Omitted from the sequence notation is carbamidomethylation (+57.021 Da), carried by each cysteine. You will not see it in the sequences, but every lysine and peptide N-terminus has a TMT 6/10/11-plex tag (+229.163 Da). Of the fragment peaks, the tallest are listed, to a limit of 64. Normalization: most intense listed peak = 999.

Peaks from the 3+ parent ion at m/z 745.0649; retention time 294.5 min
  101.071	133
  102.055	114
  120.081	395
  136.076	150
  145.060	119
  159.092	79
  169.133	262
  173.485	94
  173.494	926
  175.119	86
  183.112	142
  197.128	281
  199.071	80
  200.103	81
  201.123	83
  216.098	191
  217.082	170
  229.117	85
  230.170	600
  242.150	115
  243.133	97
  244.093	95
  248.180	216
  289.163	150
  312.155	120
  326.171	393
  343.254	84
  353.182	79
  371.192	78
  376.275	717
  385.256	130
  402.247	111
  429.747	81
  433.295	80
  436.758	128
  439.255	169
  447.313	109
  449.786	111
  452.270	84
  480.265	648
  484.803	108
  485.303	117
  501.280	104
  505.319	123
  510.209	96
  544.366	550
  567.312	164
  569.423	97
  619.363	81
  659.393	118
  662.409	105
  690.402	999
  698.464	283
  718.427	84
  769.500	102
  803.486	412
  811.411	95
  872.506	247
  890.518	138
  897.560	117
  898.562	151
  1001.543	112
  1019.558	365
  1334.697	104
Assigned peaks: 480.27 b(2) +SY, 690.40 b(4) +PL, 803.49 b(5) +L, 890.52 b(6) +S, 1019.56 b(7) +E, 1334.70 b(10) +LSD, 145.06 y(2)-H2O, 216.10 y(3)-H2O, 872.51 b(6)-H2O, 1001.54 b(7)-H2O, 452.27 a(2), 662.41 a(4), 312.16 internal DPV, 326.17 internal PVE, 353.18 internal ELQ-H2O, 371.19 internal ELQ, 439.26 internal PVEL, 567.31 internal PVELQ, 101.07 imm. Q, 102.06 imm. E, 136.08 imm. Y, 230.17 cleaved tag
Call: SYPLLSELSDPVELQVAGS, fairly high, 90%
Modified residues: only the fixed ones | Formula: C97[13C]4H162N21[15N]O34 | Monoisotopic mass: 2232.1728 Da | Error: +0.0 ppm | Matched intensity: 43%
Further peaks fit a co-eluting peptide: LLLEAQAATGFLLDPAK (3+), giving 376.28 y(1), 447.31 y(2), 544.37 y(3), 569.42 b(3), 659.39 y(4), 698.46 b(4), 769.50 b(5), 897.56 b(6)

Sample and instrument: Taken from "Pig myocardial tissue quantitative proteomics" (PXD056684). Sample organism: Sus scrofa domesticus. Recorded for this sample: strain: Large White; material: myocardial tissue. The peptides result from digestion with trypsin. For these measurements the instrument was Orbitrap Fusion and fragmentation was done by HCD.